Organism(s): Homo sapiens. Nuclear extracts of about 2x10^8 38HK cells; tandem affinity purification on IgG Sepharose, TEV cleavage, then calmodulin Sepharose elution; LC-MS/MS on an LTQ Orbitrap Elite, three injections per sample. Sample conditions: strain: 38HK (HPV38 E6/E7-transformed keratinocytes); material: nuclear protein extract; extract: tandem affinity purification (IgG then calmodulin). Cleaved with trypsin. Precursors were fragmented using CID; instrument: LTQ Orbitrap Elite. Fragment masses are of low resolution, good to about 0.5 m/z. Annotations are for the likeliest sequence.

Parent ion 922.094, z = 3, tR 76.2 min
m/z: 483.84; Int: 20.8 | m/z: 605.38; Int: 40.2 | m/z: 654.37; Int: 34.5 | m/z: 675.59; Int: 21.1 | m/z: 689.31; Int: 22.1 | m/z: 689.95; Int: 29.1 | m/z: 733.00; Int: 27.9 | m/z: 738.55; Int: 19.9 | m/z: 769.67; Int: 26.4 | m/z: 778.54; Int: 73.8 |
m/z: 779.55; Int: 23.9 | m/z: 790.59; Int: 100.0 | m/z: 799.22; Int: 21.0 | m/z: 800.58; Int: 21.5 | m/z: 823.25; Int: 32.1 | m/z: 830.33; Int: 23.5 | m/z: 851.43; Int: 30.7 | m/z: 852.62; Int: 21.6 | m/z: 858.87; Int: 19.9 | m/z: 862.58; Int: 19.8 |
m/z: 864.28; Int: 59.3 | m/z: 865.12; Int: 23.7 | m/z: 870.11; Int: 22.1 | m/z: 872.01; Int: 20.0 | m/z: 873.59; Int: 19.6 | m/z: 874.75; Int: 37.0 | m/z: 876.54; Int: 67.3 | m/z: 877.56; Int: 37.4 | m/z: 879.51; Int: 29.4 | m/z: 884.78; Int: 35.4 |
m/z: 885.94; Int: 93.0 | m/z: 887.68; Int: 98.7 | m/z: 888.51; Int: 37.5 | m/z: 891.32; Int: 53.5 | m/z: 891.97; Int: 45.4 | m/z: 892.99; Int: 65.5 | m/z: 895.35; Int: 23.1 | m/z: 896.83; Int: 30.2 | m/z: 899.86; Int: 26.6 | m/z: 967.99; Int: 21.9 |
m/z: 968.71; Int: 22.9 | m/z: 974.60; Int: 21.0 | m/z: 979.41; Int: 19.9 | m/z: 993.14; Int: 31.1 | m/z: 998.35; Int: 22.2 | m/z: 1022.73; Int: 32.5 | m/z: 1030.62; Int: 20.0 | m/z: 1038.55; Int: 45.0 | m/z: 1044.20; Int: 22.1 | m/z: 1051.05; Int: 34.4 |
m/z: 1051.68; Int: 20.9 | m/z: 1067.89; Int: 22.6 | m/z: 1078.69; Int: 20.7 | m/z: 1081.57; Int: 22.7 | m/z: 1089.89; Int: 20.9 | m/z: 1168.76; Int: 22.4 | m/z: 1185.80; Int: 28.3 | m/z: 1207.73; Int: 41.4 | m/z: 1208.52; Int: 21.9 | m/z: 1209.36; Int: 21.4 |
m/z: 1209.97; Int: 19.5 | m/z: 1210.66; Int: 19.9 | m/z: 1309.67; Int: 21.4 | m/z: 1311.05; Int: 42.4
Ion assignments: 1038.55 is y10, 1185.80 is y11, 778.54 is y15++, 899.86 is y17++, 738.55 is b6, 851.43 is b7, 483.84 is b8++, 689.31 is b12++, 733.00 is b13++, 790.59 is b14++, 864.28 is b15++, 979.41 is b17++, 1022.73 is b18++, 1051.05 is b19++, 1207.73 is b22++, 1309.67 is b24++, 873.59 is b24+++, 605.38 is b10++ or b5-H2O, 852.62 is b7 iso1
Leading candidate: RSHELDIDENPASDFDDSGSLLGFK 0.99
Modified residues: none; Chemical formula: C118H178N32O45; Calculated mass: 2763.2624 Da; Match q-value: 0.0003; Protein match: Trimethylguanosine synthase (TGS1, Q96RS0); Residues: 426-450; Species: Homo sapiens